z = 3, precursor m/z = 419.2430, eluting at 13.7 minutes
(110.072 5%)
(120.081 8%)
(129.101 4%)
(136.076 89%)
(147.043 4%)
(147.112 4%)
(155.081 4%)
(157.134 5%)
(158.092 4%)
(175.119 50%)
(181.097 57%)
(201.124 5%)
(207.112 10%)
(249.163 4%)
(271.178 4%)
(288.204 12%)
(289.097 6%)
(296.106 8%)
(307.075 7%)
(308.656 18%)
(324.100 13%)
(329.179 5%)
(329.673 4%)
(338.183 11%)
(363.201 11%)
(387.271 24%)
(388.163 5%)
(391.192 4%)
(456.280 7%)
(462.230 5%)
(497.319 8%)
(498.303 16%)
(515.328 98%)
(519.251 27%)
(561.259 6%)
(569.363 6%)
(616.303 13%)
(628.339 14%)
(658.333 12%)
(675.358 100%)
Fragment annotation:
ion	m/z
y_1+ +R	175.119
y_3+ +SE	391.192
y_4+ +A	462.230
y_5+ +G	519.251
y_6+ +P	616.303
y_6++	308.656
b_4+	456.280
b_5+ +L	569.363
y_1-NH3+	158.092
Likeliest peptide: KEVVLAPGASER
Estimated confidence: 0.90
Modifications: none | Molecular formula: C54H94N16O18 | Theoretical neutral mass: 1254.6932 Da | Error: +11.1 ppm | Backbone bonds with an ion: 7 of 11 | Order taken from the database: K1-V4, S10-E11

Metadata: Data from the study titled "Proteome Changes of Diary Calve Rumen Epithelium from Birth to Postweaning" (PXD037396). organism=Bos taurus. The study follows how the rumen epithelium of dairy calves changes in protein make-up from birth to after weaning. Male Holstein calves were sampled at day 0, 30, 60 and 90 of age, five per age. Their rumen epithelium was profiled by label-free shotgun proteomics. Rumen epithelium ground in liquid nitrogen, lysed in urea buffer, reduced, alkylated, acetone precipitated, trypsin digested and C18 desalted. Label-free nanoLC-MS/MS on a C18 column with a Q Exactive HF, data-dependent top-40 HCD. Sample details: strain: Holstein; material: rumen epithelium. enzyme=trypsin. Fragmentation by HCD; spectra measured on Q Exactive HF.